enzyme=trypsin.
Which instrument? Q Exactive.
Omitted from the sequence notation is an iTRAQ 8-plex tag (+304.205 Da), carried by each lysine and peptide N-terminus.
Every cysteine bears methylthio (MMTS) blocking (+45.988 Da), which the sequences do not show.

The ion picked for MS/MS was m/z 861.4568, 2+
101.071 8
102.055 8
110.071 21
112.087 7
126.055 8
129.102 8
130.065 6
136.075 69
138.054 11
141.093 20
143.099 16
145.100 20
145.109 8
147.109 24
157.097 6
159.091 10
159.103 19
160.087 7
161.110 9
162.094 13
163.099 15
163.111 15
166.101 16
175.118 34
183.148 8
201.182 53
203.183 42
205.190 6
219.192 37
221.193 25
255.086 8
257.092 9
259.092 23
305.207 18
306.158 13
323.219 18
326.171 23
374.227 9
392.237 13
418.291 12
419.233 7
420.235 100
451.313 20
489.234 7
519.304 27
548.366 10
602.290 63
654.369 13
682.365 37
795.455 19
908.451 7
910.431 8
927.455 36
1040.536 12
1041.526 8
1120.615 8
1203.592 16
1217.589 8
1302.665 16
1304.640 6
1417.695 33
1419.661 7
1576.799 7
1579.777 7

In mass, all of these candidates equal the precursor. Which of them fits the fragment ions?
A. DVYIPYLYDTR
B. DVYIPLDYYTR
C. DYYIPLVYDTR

The answer is B, DVYIPLDYYTR. For the b and y ions, the match counts are 9 for A, 11 for B and 3 for C.

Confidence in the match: secure, 99%
Annotation: imm(R-NH3) at 112.087; imm(Y) at 136.075; y1 at 175.118; internal PLD at 326.171; a1 at 392.237; b1 at 420.235; internal PLDY at 489.234; b2 at 519.304; y4 at 602.290; a3 at 654.369; b3 at 682.365; b4 at 795.455; y7-NH3 at 910.431; y7 at 927.455; y8 at 1040.536; b7 at 1120.615; y9 at 1203.592; y10 at 1302.665